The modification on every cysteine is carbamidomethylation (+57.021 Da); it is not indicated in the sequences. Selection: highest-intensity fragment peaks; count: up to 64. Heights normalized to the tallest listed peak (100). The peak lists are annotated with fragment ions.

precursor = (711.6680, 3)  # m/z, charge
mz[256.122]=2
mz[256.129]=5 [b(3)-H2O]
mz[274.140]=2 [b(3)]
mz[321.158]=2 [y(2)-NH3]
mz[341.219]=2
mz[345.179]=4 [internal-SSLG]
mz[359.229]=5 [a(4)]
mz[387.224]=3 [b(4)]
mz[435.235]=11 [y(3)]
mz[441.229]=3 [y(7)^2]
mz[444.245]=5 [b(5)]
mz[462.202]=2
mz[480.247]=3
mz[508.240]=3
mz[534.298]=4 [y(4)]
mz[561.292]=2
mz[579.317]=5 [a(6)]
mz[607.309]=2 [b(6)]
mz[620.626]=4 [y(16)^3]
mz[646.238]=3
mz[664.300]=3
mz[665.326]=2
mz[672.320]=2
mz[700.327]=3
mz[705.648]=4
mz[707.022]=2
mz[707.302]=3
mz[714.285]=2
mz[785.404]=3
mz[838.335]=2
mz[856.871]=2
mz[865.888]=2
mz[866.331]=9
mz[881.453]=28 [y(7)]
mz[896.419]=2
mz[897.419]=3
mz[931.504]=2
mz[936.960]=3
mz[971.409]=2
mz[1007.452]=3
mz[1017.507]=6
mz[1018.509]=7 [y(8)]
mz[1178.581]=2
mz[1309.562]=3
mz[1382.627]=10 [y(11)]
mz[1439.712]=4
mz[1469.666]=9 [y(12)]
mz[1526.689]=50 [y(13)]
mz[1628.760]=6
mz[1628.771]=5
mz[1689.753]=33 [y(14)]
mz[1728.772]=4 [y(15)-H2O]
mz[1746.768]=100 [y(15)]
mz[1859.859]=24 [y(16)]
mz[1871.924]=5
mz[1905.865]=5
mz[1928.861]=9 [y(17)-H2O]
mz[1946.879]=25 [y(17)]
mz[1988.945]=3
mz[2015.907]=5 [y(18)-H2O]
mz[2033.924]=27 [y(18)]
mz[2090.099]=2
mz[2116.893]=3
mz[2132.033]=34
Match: VSSLGYGSGFCHPSYVPYR [firm]
Modifications: only the fixed ones
Intensity explained: 71%
Cleavages seen: 12 of 18
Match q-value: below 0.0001
From protein: Keratin-associated protein (Krtap13-1, Q8K198)
Precursor neutral mass: 2131.982 Da

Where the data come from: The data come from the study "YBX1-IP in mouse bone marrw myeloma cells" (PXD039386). organism=Mus musculus. Recorded for this sample: material: bone marrow myeloma cells; treatment: immunoprecipitation with anti-YBX1 antibody; extract: YBX1 immunoprecipitate, in-gel trypsin digest. Protease used: trypsin. Data were collected with CID fragmentation on Q Exactive HF.